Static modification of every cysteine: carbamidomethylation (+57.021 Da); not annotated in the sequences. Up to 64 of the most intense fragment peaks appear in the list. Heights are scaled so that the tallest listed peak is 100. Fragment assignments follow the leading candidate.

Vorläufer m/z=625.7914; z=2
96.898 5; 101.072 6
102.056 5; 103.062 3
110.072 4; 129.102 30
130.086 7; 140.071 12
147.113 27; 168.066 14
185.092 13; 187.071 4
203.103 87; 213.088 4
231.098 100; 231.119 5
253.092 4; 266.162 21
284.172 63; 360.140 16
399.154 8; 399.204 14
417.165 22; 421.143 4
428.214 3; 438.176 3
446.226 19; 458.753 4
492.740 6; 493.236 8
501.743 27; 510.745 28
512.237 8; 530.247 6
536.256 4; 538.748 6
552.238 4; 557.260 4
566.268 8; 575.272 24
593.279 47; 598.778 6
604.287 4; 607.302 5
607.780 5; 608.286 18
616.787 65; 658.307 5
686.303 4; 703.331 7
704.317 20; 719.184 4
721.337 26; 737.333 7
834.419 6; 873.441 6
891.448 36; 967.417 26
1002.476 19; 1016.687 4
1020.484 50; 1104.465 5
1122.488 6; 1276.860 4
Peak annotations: 147.11 = y1 +K | 284.17 = y2 +H | 399.20 = y3 +D | 536.26 = y4 +H | 593.28 = y5 +G | 721.34 = y6 +Q | 834.42 = y7 +L | 891.45 = y8 +G | 446.23 = y8++ | 1020.48 = y9 +E | 510.75 = y9++ | 575.27 = y10++ +E | 231.10 = b2 +TE | 360.14 = b3 +E | 417.17 = b4 +G | 530.25 = b5 +L | 658.31 = b6 +Q | 967.42 = b9 +GHD | 1104.47 = b10 +H | 129.10 = y1-H2O | 130.09 = y1-NH3 | 266.16 = y2-H2O | 703.33 = y6-H2O | 704.32 = y6-NH3 | 873.44 = y8-H2O | 1002.48 = y9-H2O | 501.74 = y9-H2O++ | 566.27 = y10-H2O++ | 213.09 = b2-H2O | 399.15 = b4-H2O | 512.24 = b5-H2O | 203.10 = a2 | 616.79 = prec-H2O++ | 187.07 = int EG | 253.09 = int HD | 428.21 = int EGLQ | 438.18 = int QGHD | 101.07 = immonium Q | 102.06 = immonium E | 110.07 = immonium H
Assignment: TEEGLQGHDHK, probability 0.99
Calculated monoisotopic mass: 1249.5687 Da | Share of listed intensity explained: 85% | Bonds covered: 10 of 10 | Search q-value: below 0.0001 | From protein: Complex I intermediate-associated protein 30, mitochondrial (Ndufaf1, Q9CWX2) | Taxon: Mus musculus | Residues whose order the peaks leave open: none

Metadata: Sample organism: Mus musculus. Experimental condition: material: primary hepatocytes; genotype: liver-specific Cluh knockout. Digested with trypsin. Instrument: Q Exactive (fragmentation by HCD).